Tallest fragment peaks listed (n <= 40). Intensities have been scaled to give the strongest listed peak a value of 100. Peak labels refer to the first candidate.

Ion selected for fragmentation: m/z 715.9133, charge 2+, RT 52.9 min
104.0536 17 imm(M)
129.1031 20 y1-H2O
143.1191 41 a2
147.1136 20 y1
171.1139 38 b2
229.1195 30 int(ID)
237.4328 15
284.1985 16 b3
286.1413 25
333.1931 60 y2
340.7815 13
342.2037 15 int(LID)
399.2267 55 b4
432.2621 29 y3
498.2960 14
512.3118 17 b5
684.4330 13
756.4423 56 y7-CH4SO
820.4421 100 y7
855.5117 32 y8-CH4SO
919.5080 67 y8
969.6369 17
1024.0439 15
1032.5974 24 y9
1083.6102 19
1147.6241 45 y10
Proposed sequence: GLIDLVGM[+15.9949]ALVWK (high)
Calculated mass: 1429.8003 Da | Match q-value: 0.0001 | Measured neutral mass: 1429.812 Da | Order not shown by the fragments: G1-L2, G7-L10

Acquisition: Taxonomy: Desulfofundulus sp. TPOSR. Experimental condition: strain: TPOSR (DSM 110707); genome: GCF_011393055.1; material: cells; treatment: lactate (20 mM) as electron donor; time: mid-exponential phase. Proteolysis: trypsin. Data were collected with HCD fragmentation on Orbitrap Exploris 480.